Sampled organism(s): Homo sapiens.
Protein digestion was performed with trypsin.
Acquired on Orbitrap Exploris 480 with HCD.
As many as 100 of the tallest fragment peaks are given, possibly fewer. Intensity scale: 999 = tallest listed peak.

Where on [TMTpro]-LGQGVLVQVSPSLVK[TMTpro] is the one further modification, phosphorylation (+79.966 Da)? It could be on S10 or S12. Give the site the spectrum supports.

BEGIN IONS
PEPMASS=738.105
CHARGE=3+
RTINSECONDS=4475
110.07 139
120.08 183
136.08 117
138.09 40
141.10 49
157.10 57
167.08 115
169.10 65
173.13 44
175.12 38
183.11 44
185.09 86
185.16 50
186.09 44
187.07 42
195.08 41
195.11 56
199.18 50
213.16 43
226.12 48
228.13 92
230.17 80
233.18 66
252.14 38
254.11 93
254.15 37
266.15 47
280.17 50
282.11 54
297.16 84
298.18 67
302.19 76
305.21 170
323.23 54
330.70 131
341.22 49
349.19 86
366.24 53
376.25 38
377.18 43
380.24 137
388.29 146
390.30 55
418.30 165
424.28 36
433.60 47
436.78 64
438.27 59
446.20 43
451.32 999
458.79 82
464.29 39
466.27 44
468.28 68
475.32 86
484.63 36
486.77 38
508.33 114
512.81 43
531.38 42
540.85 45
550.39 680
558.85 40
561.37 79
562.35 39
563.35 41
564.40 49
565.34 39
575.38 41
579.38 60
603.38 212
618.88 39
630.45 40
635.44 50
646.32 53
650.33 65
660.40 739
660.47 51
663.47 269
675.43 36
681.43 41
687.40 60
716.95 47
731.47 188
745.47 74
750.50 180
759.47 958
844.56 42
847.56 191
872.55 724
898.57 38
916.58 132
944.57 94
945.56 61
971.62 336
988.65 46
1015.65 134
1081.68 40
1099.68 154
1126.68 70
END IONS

The modification is assigned to S10: [TMTpro]-LGQGVLVQVS[Phospho]PSLVK[TMTpro]. Modification at S10 explains y5^2 at 424.28, y4 at 750.50 and y5 at 847.56; modification at S12 does not.

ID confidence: high
Labelled peaks:
  451.32 y1
  759.47 b5
  660.40 b4
  872.55 b6
  550.39 y2
  971.62 b7
  663.47 y3
  603.38 b3
  847.56 y5
  731.47 a5
  750.50 y4
  305.21 intact tag
  418.30 b1
  1099.68 b8
  1015.65 y7-H3PO4
  916.58 y6-H3PO4
  167.08 internal-PS-H2O
  508.33 y7-H3PO4^2
  228.13 internal-VQ
  185.09 internal-PS
  475.32 b2
  458.79 y6-H3PO4^2
  298.18 internal-PSL
  157.10 internal-GV
  390.30 a1
  280.17 internal-PSL-H2O
  185.16 internal-VL-CO
  341.22 internal-LVQ
  186.09 internal-GQ
  213.16 internal-VL
  844.56 a6
  575.38 a3
  424.28 y5^2